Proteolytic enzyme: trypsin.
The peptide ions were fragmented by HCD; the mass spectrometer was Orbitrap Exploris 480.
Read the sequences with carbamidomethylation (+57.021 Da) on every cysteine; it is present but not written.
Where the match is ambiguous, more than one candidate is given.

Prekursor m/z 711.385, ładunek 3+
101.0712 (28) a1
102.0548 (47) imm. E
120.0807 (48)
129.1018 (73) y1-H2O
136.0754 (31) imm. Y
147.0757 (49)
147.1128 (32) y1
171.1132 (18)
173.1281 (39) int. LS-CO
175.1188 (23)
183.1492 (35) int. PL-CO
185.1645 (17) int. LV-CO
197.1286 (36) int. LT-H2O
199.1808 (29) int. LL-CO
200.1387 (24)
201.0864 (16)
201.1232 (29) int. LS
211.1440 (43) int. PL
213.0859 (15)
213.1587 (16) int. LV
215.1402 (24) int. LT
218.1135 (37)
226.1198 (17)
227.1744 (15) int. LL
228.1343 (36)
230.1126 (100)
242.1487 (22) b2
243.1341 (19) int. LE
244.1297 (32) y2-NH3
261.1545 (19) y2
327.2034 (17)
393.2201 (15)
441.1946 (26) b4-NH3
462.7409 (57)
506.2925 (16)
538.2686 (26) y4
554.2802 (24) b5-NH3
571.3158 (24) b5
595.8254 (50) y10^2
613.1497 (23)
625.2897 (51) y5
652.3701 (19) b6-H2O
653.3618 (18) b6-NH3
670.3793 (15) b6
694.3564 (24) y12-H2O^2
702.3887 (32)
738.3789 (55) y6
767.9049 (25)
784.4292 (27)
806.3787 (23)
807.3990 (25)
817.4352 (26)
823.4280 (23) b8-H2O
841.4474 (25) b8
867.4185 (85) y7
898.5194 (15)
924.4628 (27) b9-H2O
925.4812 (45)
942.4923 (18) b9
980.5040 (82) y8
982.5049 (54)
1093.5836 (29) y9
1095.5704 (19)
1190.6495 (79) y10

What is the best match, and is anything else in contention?
QLTDLVGNTPLLELSNYNK 90%